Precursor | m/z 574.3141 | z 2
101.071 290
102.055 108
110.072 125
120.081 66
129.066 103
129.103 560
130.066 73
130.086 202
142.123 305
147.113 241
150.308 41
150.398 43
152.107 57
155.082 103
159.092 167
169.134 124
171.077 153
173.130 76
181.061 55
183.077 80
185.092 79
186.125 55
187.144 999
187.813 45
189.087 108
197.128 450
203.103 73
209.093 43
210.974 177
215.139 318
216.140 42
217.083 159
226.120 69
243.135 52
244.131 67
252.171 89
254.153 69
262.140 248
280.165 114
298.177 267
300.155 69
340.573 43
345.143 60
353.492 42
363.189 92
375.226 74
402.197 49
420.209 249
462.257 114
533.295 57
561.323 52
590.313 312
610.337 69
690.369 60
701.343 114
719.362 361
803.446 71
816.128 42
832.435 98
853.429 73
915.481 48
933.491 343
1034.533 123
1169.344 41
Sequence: ITTIEGIGTDK
Probability correct: 0.99
Mods: none | Theoretical neutral mass: 1146.6132 Da | Bonds covered: 10 of 10 | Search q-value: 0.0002 | Source protein: (2Fe-2S)-binding protein (coxS2, Q0KDS3) | Observed mass: 1146.614 Da | Residues the ladder does not order: none
Annotated peaks:
ion	m/z
E immonium	102.055
y1-H2O+	129.103
y1-NH3+	130.086
y1+	147.113
internal TT-H2O	185.092
a2+	187.144
internal TD-CO	189.087
b2-H2O+	197.128
internal TT	203.103
b2+	215.139
internal TD	217.083
internal IE	243.135
y2-H2O+	244.131
y2+	262.140
b3-H2O+	298.177
internal IEG	300.155
y3+	363.189
y4-H2O+	402.197
y4+	420.209
y5+	533.295
y6+	590.313
y7-H2O+	701.343
y7+	719.362
y8+	832.435
y9-H2O+	915.481
y9+	933.491
y10+	1034.533

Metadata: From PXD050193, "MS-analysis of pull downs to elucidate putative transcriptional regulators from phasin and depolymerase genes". Sample source (organism): Cupriavidus necator H16. Conditions of this sample: strain: Re2058/pCB113 (derived from H16); material: promoter pull-down eluate from crude protein extract; medium: mineral salts medium with canola oil and urea; treatment: promoter DNA pull-down. Protease for the digest: trypsin. Spectra were acquired on Q Exactive HF. Note that fragments of known charge are reported as if singly charged.